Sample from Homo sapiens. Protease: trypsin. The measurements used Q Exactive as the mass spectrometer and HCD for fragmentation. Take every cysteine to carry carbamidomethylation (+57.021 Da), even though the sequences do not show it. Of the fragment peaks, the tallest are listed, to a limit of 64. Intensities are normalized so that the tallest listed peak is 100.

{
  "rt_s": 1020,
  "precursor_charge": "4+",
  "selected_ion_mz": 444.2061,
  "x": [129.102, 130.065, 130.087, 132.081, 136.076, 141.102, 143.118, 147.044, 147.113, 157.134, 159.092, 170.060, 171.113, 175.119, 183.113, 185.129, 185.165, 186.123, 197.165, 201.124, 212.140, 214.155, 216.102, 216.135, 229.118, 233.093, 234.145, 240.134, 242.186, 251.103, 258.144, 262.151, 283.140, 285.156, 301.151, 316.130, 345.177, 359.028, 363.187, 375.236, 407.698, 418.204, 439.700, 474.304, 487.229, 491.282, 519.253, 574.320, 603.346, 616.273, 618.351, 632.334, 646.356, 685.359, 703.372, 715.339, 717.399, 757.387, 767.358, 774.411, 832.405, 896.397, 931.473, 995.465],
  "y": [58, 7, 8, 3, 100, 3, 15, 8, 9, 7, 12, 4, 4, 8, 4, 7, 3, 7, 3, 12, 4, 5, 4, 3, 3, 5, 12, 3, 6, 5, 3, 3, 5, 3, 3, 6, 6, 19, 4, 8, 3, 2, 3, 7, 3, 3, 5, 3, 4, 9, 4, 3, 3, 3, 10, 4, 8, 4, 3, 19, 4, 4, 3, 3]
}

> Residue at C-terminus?
K, lysine.

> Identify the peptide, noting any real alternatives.
YDGKWEVEEM[Oxidation]KESK
Conf.: 99%

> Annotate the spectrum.
m/z 136.076: immonium Y
m/z 129.102: y1-H2O
m/z 234.145: y2
m/z 159.092: immonium W
m/z 147.113: y1
m/z 130.087: y1-NH3
m/z 345.177: y3-H2O
m/z 251.103: a2
m/z 896.397: y7
m/z 832.405: y7-CH4SO
m/z 363.187: y3
m/z 487.229: int(DGKW)
m/z 574.320: y5-CH4SO
m/z 931.473: y8-CH4SO
m/z 491.282: y4
m/z 995.465: y8
m/z 216.135: y2-H2O
m/z 301.151: int(DGK)
m/z 439.700: b7^2
m/z 767.358: y6

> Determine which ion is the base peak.
Peak at m/z 136.076, assigned immonium Y: the immonium ion of tyrosine.

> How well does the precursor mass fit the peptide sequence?
The mass error is +1.5 ppm, as the calculated m/z is 444.2055.

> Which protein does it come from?
Calnexin (CANX, P27824), residues 100 to 113.